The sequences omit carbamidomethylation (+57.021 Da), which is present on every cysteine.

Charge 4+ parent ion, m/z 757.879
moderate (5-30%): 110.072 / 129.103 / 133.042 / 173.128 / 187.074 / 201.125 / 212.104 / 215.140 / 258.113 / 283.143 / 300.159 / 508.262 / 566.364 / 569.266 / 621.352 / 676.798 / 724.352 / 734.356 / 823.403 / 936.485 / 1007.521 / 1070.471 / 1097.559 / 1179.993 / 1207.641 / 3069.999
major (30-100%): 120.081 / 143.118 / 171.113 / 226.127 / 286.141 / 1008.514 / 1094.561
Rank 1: VADALTNAVAHVDDM(ox)PNALSALSDLHAH(ox)K
Confidence: 15%
Other candidates: VADALTNAVAHVDDM(ox)PNALSALSDLH(ox)AHK (confidence 15%)
The fragments leave the site open.
Neutral mass: 3027.487 Da
Explained peaks (first sequence): 110.072 [H immonium], 129.103 [y1-H2O], 143.118 [a2], 171.113 [b2], 212.104 [PN internal], 215.140 [LT internal], 283.143 [y2-NH3], 286.141 [b3], 508.262 [y4], 621.352 [y5], 823.403 [y7], 936.485 [y8], 1007.521 [y9], 1094.561 [y10], 1207.641 [y11]

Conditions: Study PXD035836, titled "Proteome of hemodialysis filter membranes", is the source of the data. The sample was taken from Homo sapiens. The sample: material: hemodialysis membrane eluate; clinical group: end stage renal disease; treatment: hemodialysis; extract: chaotropic buffer elution; time: day 5; method: Orbitrap Exploris 480 with FAIMS. Digestion was done with trypsin. Precursor fragmentation: HCD.